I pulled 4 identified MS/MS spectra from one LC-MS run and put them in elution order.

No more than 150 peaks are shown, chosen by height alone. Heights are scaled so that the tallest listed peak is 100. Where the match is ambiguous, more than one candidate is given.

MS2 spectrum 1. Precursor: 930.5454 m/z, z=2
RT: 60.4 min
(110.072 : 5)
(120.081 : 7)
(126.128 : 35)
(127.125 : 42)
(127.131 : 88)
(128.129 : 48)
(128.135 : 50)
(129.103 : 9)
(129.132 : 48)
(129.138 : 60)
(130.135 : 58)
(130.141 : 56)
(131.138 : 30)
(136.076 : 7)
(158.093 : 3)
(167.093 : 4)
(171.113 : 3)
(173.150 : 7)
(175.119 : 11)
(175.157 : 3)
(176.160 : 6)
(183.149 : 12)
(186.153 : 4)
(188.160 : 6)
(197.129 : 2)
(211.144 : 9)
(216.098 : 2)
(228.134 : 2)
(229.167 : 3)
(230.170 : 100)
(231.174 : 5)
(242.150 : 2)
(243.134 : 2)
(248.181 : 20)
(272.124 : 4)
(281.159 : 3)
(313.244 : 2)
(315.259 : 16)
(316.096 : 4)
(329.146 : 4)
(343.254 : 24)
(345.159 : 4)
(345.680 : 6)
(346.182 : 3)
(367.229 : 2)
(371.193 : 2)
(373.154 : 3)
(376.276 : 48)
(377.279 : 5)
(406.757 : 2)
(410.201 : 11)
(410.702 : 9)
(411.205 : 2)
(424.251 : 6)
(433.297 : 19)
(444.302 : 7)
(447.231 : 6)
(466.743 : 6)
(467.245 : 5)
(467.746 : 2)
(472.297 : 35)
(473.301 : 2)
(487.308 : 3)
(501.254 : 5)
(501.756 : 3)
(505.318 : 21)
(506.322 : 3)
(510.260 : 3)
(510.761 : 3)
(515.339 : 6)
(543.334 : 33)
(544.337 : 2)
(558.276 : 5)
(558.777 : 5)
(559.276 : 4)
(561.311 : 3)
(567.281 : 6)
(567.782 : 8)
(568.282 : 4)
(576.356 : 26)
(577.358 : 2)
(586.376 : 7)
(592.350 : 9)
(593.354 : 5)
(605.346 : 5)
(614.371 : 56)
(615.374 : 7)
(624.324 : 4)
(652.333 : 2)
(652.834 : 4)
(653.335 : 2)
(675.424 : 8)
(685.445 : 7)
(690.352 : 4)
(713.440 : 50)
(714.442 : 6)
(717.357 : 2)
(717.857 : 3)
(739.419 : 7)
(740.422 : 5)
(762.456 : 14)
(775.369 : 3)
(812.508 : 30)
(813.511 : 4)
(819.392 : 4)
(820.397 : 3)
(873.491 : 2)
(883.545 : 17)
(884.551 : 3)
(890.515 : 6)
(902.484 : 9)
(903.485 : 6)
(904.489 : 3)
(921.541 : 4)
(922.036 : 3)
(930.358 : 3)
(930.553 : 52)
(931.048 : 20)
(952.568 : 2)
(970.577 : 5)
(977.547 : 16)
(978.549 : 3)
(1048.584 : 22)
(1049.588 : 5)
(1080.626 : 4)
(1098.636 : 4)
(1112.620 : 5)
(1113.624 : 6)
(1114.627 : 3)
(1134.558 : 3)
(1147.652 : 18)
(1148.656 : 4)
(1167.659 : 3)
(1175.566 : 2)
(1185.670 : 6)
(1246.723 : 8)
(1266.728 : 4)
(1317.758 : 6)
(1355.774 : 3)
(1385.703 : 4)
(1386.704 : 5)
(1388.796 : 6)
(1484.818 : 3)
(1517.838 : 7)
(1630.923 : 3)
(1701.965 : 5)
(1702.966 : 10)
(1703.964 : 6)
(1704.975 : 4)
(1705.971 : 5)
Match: (+229.16)-LEAAVVASQSVAEK(+229.16)
Confidence in the match: confident, 99%
Share of listed intensity explained: 72%
Neutral mass: 1859.076 Da
Stretches of unproven order: none
Matched peaks: 126.128 reporter ion, 127.125 reporter ion, 127.131 reporter ion, 128.129 reporter ion, 128.135 reporter ion, 129.132 reporter ion, 129.138 reporter ion, 130.135 reporter ion, 130.141 reporter ion, 131.138 reporter ion, 171.113 AV internal, 216.098 SQ internal, 230.170 tag ion, 231.174 tag ion isotope, 242.150 AAV internal, 272.124 EAA internal, 315.259 a1, 343.254 b1, 371.193 EAAV internal, 376.276 y1, 377.279 y1 isotope, 444.302 a2, 472.297 b2, 473.301 b2 isotope, 487.308 y2-H2O, 505.318 y2, 506.322 y2 isotope, 515.339 a3, 543.334 b3, 544.337 b3 isotope, 576.356 y3, 577.358 y3 isotope, 586.376 a4, 614.371 b4, 615.374 b4 isotope, 675.424 y4, 685.445 a5, 713.440 b5, 714.442 b5 isotope, 762.456 y5, 812.508 b6, 813.511 b6 isotope, 873.491 y6-NH3, 883.545 b7, 884.551 b7 isotope, 890.515 y6, 921.541 precursor-H2O 2+, 922.036 precursor-H2O 2+ isotope, 952.568 b8-H2O, 970.577 b8, 977.547 y7, 978.549 y7 isotope, 1048.584 y8, 1049.588 y8 isotope, 1080.626 b9-H2O, 1098.636 b9, 1147.652 y9, 1148.656 y9 isotope, 1167.659 b10-H2O, 1185.670 b10, 1246.723 y10, 1266.728 b11-H2O, 1317.758 y11, 1355.774 b12, 1388.796 y12, 1484.818 b13, 1517.838 y13

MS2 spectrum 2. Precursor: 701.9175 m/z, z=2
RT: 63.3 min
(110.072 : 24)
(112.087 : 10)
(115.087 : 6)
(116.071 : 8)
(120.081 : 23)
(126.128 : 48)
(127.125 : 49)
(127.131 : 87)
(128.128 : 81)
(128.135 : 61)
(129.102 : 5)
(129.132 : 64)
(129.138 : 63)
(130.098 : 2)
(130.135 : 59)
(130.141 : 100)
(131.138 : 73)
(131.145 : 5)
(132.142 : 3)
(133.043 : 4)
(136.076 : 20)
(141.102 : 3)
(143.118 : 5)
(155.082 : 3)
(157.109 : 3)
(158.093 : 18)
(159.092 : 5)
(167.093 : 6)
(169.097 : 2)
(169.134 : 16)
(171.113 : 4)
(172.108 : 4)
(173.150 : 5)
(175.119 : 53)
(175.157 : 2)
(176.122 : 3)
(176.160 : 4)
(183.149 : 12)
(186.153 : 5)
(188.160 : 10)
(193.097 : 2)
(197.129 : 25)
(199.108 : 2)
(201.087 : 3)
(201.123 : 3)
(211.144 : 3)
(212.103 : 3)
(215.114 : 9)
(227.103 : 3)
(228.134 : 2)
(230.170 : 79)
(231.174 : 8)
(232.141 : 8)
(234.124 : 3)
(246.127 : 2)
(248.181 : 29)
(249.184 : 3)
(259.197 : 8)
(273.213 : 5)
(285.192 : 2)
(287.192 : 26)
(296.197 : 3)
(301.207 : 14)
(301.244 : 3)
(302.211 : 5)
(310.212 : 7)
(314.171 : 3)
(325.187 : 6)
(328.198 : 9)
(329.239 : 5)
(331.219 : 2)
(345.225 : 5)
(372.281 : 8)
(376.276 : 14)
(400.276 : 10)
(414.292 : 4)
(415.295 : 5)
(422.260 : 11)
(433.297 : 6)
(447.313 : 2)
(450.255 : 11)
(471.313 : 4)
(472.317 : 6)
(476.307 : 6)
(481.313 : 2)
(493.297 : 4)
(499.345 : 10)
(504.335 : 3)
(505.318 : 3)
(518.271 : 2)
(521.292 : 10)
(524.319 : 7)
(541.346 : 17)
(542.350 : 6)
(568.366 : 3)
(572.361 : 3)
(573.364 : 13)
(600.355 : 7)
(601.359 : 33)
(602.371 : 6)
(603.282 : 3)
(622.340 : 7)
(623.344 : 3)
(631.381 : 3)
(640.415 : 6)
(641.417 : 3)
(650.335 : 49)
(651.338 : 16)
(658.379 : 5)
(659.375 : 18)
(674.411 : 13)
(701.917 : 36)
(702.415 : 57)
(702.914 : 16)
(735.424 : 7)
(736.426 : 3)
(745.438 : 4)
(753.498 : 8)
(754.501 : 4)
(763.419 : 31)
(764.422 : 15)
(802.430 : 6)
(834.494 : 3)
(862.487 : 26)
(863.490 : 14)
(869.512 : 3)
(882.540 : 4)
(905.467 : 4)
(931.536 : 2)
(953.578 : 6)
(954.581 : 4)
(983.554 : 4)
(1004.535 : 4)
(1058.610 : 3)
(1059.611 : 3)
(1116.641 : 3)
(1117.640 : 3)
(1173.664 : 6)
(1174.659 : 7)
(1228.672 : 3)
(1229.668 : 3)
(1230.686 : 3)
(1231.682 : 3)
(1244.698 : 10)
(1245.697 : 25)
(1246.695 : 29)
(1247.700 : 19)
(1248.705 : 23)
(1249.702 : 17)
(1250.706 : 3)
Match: (+229.16)-GYAEIVPVIGR
Confidence in the match: confident, 99%
Share of listed intensity explained: 67%
Neutral mass: 1401.820 Da
Stretches of unproven order: P7-V8
Matched peaks: 112.087 imm. R-NH3, 126.128 reporter ion, 127.125 reporter ion, 127.131 reporter ion, 128.128 reporter ion, 128.135 reporter ion, 129.132 reporter ion, 129.138 reporter ion, 130.135 reporter ion, 130.141 reporter ion, 131.138 reporter ion, 131.145 reporter ion, 132.142 reporter ion isotope, 136.076 imm. Y, 157.109 y1-H2O, 158.093 y1-NH3, 175.119 y1, 176.122 y1 isotope, 215.114 y2-NH3, 230.170 tag ion, 231.174 tag ion isotope, 232.141 y2, 259.197 a1, 287.192 b1, 296.197 VPV internal, 310.212 IVP internal, 314.171 AEI internal, 328.198 y3-NH3, 345.225 y3, 422.260 a2, 450.255 b2, 493.297 a3, 521.292 b3, 524.319 y5-NH3, 541.346 y5, 542.350 y5 isotope, 622.340 a4, 623.344 a4 isotope, 640.415 y6, 641.417 y6 isotope, 650.335 b4, 651.338 b4 isotope, 701.917 precursor 2+, 702.415 precursor 2+ isotope, 702.914 precursor 2+ 2nd isotope, 735.424 a5, 736.426 a5 isotope, 753.498 y7, 754.501 y7 isotope, 763.419 b5, 764.422 b5 isotope, 834.494 a6, 862.487 b6, 863.490 b6 isotope, 882.540 y8, 953.578 y9, 954.581 y9 isotope, 1058.610 b8, 1059.611 b8 isotope, 1116.641 y10, 1117.640 y10 isotope

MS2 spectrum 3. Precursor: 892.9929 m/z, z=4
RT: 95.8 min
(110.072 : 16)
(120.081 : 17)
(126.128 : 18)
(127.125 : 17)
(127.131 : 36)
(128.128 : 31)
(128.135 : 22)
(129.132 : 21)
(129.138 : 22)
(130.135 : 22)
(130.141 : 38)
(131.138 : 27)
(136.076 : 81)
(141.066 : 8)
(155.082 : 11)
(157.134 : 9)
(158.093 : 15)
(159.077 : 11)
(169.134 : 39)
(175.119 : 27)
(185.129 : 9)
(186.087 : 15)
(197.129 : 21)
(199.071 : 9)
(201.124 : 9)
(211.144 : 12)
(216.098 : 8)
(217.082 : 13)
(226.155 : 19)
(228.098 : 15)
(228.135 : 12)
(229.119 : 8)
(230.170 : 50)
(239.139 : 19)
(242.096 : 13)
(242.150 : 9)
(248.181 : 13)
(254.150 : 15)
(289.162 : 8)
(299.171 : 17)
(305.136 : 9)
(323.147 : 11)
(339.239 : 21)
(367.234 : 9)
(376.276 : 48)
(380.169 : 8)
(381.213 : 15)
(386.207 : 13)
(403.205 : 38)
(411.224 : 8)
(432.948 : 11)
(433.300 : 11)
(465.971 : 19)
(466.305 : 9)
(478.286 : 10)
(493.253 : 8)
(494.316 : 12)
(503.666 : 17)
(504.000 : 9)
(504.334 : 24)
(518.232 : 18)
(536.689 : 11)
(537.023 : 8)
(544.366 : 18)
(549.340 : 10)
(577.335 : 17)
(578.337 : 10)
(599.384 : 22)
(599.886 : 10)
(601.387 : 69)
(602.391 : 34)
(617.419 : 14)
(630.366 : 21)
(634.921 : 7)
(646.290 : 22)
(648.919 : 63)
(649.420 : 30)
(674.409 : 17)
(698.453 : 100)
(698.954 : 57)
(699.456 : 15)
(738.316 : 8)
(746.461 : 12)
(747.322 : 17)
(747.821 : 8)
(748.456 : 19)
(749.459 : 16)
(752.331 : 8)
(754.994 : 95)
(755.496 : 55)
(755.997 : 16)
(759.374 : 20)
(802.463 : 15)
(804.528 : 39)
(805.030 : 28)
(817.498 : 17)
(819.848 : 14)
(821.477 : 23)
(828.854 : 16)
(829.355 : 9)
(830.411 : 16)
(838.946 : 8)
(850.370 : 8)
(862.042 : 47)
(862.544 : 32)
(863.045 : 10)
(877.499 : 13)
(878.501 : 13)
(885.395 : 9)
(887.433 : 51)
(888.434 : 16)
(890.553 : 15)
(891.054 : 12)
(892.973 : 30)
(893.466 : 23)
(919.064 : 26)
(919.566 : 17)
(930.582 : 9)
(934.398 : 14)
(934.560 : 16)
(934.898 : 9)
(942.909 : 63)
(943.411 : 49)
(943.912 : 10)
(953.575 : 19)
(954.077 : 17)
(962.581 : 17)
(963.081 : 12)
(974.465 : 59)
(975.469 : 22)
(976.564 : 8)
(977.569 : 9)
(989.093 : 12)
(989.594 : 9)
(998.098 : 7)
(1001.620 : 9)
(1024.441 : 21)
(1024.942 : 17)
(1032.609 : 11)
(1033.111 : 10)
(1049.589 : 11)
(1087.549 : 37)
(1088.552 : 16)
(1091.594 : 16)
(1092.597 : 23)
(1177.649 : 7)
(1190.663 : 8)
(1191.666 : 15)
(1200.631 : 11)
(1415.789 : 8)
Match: (+229.16)-ALTDK(+229.16)PLVVLVDGGSASASEILSGALQDNNR
Confidence in the match: confident, 99%
Share of listed intensity explained: 51%
Neutral mass: 3567.942 Da
Stretches of unproven order: A1-D4, P6-L7, S17-E20
Matched peaks: 126.128 reporter ion, 127.125 reporter ion, 127.131 reporter ion, 128.128 reporter ion, 128.135 reporter ion, 129.132 reporter ion, 129.138 reporter ion, 130.135 reporter ion, 130.141 reporter ion, 131.138 reporter ion, 158.093 y1-NH3, 175.119 y1, 216.098 GSA internal, 230.170 tag ion, 242.150 GAL internal, 289.162 y2, 403.205 y3, 494.316 b5 2+, 518.232 y4, 599.384 b7 2+, 599.886 b7 2+ isotope, 630.366 b4, 646.290 y5, 648.919 b8 2+, 649.420 b8 2+ isotope, 698.453 b9 2+, 698.954 b9 2+ isotope, 699.456 b9 2+ 2nd isotope, 754.994 b10 2+, 755.496 b10 2+ isotope, 755.997 b10 2+ 2nd isotope, 759.374 y6, 804.528 b11 2+, 805.030 b11 2+ isotope, 830.411 y7, 862.042 b12 2+, 862.544 b12 2+ isotope, 863.045 b12 2+ 2nd isotope, 887.433 y8, 888.434 y8 isotope, 890.553 b13 2+, 891.054 b13 2+ isotope, 919.064 b14 2+, 919.566 b14 2+ isotope, 953.575 b15-H2O 2+, 954.077 b15-H2O 2+ isotope, 962.581 b15 2+, 963.081 b15 2+ isotope, 974.465 y9, 975.469 y9 isotope, 989.093 b16-H2O 2+, 989.594 b16-H2O 2+ isotope, 998.098 b16 2+, 1032.609 b17-H2O 2+, 1033.111 b17-H2O 2+ isotope, 1087.549 y10, 1088.552 y10 isotope, 1200.631 y11

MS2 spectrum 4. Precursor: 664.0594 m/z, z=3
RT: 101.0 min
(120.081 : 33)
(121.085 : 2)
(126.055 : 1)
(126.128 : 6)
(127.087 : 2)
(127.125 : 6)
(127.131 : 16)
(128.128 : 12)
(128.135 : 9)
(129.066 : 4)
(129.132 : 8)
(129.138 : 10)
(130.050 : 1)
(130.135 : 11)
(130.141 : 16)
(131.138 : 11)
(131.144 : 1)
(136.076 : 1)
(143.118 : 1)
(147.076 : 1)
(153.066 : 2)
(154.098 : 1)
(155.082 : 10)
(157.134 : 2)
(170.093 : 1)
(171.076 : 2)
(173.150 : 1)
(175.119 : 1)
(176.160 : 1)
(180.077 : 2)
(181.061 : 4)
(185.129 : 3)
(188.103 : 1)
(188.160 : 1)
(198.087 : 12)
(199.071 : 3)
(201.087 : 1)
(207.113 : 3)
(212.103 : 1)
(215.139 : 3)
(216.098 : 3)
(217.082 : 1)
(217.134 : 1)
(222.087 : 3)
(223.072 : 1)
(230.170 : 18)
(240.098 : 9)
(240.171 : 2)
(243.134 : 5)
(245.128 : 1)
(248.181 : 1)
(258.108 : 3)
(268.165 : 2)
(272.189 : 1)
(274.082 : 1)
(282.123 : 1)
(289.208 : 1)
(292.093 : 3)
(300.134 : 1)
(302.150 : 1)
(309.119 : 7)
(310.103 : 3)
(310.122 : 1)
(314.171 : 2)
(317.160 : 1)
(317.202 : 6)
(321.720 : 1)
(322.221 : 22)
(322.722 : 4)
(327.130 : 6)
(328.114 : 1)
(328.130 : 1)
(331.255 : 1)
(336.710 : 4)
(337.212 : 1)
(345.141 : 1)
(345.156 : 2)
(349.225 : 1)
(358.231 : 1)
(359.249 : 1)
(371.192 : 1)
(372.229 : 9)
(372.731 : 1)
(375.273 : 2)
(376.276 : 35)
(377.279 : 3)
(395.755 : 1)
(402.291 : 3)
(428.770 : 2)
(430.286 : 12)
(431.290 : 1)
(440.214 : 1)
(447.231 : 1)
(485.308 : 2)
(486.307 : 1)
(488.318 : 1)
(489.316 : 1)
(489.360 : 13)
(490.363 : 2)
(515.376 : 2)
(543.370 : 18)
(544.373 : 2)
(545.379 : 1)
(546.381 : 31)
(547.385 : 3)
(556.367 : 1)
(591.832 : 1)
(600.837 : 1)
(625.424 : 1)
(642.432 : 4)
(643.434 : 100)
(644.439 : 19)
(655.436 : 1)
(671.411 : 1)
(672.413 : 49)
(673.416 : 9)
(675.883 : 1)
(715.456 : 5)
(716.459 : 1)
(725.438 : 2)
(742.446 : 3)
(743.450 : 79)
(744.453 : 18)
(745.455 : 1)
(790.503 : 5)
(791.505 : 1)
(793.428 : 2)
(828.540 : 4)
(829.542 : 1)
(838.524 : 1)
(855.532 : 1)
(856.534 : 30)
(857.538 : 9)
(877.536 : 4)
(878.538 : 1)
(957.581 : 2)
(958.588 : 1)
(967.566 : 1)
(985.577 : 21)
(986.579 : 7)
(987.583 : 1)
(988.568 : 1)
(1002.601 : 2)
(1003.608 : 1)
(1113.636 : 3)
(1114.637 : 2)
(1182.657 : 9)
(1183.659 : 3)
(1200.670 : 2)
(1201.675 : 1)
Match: (+229.16)-SLLEALEQSFPGIK(+229.16)
Confidence in the match: confident, 99%
Share of listed intensity explained: 88%
Neutral mass: 1989.156 Da
Stretches of unproven order: none
Matched peaks: 120.081 imm. F, 121.085 imm. F isotope, 126.128 reporter ion, 127.087 PG-CO internal, 127.125 reporter ion, 127.131 reporter ion, 128.128 reporter ion, 128.135 reporter ion, 129.132 reporter ion, 129.138 reporter ion, 130.135 reporter ion, 130.141 reporter ion, 131.138 reporter ion, 131.144 reporter ion, 155.082 PG internal, 157.134 AL-CO internal, 185.129 AL internal, 188.103 QS-CO internal, 198.087 QS-H2O internal, 201.087 EA internal, 215.139 LE-CO internal, 216.098 QS internal, 217.134 FP-CO internal, 230.170 tag ion, 240.098 EQ-H2O internal, 243.134 LE internal, 245.128 FP internal, 258.108 EQ internal, 268.165 PGI internal, 289.208 a1, 302.150 FPG internal, 314.171 LEA internal, 317.202 b1, 322.221 y4 2+, 322.722 y4 2+ isotope, 327.130 EQS-H2O internal, 328.130 EQS-H2O internal isotope, 345.141 EQS internal, 359.249 y1-NH3, 371.192 LEQ internal, 376.276 y1, 377.279 y1 isotope, 395.755 y5 2+, 402.291 a2, 430.286 b2, 431.290 b2 isotope, 489.360 y2, 490.363 y2 isotope, 515.376 a3, 543.370 b3, 544.373 b3 isotope, 545.379 b3 2nd isotope, 546.381 y3, 547.385 y3 isotope, 625.424 y4-H2O, 643.434 y4, 644.439 y4 isotope, 672.413 b4, 673.416 b4 isotope, 715.456 a5, 716.459 a5 isotope, 725.438 b5-H2O, 743.450 b5, 744.453 b5 isotope, 745.455 b5 2nd isotope, 790.503 y5, 791.505 y5 isotope, 828.540 a6, 829.542 a6 isotope, 838.524 b6-H2O, 856.534 b6, 857.538 b6 isotope, 877.536 y6, 878.538 y6 isotope, 957.581 a7, 958.588 a7 isotope, 967.566 b7-H2O, 985.577 b7, 986.579 b7 isotope, 987.583 b7 2nd isotope, 988.568 y7-NH3, 1113.636 b8, 1114.637 b8 isotope, 1182.657 b9-H2O, 1183.659 b9-H2O isotope, 1200.670 b9, 1201.675 b9 isotope

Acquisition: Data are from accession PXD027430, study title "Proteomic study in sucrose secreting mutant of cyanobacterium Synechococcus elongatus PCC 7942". Source species: Synechococcus elongatus PCC 7942 = FACHB-805. Proteomic analysis of a Synechococcus elongatus PCC 7942 strain engineered for inducible sucrose secretion, to see how sucrose export changes the proteome. Samples were TMT-labelled and pooled, so the single run holds several conditions mixed together. Conditions of this sample: strain: PCC 7942. The protease here was trypsin. Tandem mass spectra were obtained on Q Exactive HF.